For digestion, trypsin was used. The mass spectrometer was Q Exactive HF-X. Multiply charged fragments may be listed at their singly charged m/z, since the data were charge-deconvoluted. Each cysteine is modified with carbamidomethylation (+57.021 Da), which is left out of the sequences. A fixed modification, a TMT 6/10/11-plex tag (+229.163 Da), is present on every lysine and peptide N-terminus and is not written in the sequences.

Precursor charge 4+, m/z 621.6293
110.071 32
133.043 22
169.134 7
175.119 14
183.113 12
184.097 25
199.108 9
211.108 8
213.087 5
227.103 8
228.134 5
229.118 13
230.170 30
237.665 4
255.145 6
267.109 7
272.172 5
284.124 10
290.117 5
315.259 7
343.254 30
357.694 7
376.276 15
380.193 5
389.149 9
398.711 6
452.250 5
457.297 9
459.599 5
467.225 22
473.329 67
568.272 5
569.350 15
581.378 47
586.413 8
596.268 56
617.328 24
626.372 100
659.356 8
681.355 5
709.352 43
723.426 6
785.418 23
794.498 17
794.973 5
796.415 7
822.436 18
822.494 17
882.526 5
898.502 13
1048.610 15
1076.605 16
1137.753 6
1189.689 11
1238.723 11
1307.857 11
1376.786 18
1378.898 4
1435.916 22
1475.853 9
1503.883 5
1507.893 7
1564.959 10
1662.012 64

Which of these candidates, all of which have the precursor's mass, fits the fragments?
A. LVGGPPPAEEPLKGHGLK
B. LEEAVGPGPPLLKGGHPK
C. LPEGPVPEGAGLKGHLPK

Answer: C

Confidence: 0.99
Annotation:
376.28: y1
473.33: y2
586.41: y3
1137.75: y6
1307.86: y8
1378.90: y9
1435.92: y10
1564.96: y11
1662.01: y12
343.25: b1
569.35: b3
626.37: b4
723.43: b5
822.49: b6
315.26: a1
794.50: a6
284.12: internal PEG
110.07: immonium H
230.17: intact tag